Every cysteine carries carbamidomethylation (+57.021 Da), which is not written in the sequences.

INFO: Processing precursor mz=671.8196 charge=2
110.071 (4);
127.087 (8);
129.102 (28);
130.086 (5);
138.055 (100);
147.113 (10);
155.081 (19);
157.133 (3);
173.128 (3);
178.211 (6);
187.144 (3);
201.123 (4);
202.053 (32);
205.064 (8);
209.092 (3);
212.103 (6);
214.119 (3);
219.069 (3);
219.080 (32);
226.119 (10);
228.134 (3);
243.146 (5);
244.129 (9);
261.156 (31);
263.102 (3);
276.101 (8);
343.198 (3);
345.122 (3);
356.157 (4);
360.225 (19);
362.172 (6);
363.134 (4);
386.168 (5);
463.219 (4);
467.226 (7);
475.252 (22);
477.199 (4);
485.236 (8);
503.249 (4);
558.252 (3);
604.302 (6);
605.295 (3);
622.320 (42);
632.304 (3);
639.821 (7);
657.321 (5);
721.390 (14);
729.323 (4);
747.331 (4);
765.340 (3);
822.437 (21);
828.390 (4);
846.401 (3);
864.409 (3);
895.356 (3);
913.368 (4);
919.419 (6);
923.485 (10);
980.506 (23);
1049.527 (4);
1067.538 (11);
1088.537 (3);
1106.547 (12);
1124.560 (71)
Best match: AM[+15.9949]GSGTTVFDVNK (99%)
Chemical formula: C56H91N15O21S; Precursor mass error: +0.9 ppm; Explained intensity: 66%; Residues the ladder does not order: A1-M2
Assignments:
1124.560,y11+
622.320,y5+
219.080,b2+
261.156,y2+
129.102,y1-H2O+
980.506,y9+
475.252,y4+
822.437,y7+
155.081,b2-CH4SO+
360.225,y3+
721.390,y6+
1106.547,y11-H2O+
1067.538,y10+
147.113,y1+
923.485,y8+
244.129,y2-NH3+
205.064,internal M[+15.9949]G
276.101,b3+
639.821,parent-CH4SO++
212.103,b3-CH4SO+
362.172,internal VFD
919.419,b10-CH4SO+
243.146,y2-H2O+
130.086,y1-NH3+
657.321,b8-CH4SO+
1049.527,y10-H2O+
201.123,internal TV
363.134,b4+
463.219,internal TVFD
356.157,b5-CH4SO+
605.295,y5-NH3+
263.102,internal FD
345.122,b4-H2O+
214.119,internal VN
558.252,b7-CH4SO+
173.128,internal TV-CO
343.198,y3-NH3+

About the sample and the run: The biological material was derived from Borreliella burgdorferi. Experimental condition: run type: fraction series; strain: B31-5A4; extract: total proteome, high pH reversed-phase fractionation; fraction: fraction 2.